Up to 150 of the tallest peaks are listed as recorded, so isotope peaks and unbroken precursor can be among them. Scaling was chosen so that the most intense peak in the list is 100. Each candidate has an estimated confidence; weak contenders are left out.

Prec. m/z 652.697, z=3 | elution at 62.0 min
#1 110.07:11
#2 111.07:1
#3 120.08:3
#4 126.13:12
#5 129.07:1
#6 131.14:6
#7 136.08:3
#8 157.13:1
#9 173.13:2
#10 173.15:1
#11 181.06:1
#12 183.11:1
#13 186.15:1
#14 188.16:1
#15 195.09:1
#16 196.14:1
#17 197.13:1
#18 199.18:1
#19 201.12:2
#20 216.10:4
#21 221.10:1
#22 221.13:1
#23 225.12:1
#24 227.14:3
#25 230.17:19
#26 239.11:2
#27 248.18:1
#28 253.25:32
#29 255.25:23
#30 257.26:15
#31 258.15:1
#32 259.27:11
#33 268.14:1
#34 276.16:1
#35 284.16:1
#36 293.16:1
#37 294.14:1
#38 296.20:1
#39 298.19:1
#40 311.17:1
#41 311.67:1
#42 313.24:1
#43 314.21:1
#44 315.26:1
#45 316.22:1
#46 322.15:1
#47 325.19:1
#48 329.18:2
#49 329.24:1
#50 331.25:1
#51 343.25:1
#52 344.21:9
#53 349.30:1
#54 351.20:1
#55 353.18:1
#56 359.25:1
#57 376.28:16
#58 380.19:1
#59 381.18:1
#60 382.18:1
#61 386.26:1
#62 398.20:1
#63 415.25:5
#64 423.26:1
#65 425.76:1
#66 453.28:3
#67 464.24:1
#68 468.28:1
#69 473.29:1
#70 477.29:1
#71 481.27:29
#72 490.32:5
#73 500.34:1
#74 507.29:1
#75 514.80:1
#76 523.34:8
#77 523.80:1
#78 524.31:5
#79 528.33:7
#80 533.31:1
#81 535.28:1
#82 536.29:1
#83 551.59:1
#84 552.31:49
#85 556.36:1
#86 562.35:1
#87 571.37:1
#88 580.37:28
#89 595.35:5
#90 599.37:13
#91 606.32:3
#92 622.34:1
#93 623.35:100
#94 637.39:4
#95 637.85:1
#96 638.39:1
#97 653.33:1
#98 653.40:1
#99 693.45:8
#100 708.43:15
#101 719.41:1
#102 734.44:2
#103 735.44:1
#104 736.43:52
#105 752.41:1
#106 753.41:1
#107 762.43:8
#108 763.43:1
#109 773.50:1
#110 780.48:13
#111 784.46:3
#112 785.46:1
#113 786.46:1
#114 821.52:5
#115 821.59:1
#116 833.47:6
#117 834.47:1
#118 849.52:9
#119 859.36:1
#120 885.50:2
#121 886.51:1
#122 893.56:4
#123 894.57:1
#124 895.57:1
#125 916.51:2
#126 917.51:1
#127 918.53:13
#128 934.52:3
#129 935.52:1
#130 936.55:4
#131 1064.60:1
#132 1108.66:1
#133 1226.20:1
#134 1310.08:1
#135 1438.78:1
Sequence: (+229.16)-NALAYATHTFFNK(+229.16)
Certainty: very strong, 99%
Molecular formula: C86[13C]8H140N20[15N]2O23
Theoretical neutral mass: 1955.0671 Da
Intensity explained: 23%
Protein match: asparagine--tRNA ligase (KIW84_070547, A0A9D4VGH7)
Position in protein: 172-184
Protein's organism: Pisum sativum
Order taken from the database: none
Assigned peaks: {"110.07": "imm(H)", "111.07": "imm(H) 13C", "120.08": "imm(F)", "126.13": "reporter ion", "131.14": "reporter ion", "136.08": "imm(Y)", "230.17": "tag ion", "316.22": "a_1", "344.21": "b_1", "359.25": "y_1-NH3", "376.28": "y_1", "415.25": "b_2", "473.29": "y_2-NH3", "490.32": "y_2", "500.34": "a_3", "528.33": "b_3", "571.37": "a_4", "599.37": "b_4", "637.39": "y_3", "638.39": "y_3 13C", "734.44": "a_5", "735.44": "a_5 13C", "762.43": "b_5", "763.43": "b_5 13C", "784.46": "y_4", "785.46": "y_4 13C", "833.47": "b_6", "834.47": "b_6 13C", "885.50": "y_5", "886.51": "y_5 13C", "916.51": "b_7-H2O", "917.51": "b_7-H2O 13C", "934.52": "b_7", "935.52": "b_7 13C"}
Likely interfering peptide: (+229.16)-NHAALISQLSLGFK(+229.16)/3 at m/z 653.06, with b_2 481.27, y_2 523.34, b_3 552.31, y_3 580.37, b_4 623.35, y_4 693.45, b_5 736.43, y_5 780.48, b_6 849.52, y_6 893.56, b_7 936.55, b_8 1064.60, y_8 1108.66

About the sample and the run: Species: Lathyrus oleraceus subsp. oleraceus. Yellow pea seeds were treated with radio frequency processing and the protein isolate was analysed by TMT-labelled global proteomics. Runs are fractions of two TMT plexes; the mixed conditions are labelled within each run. Sample conditions: material: seed protein isolate. Enzyme: trypsin. The measurements were made on Q Exactive.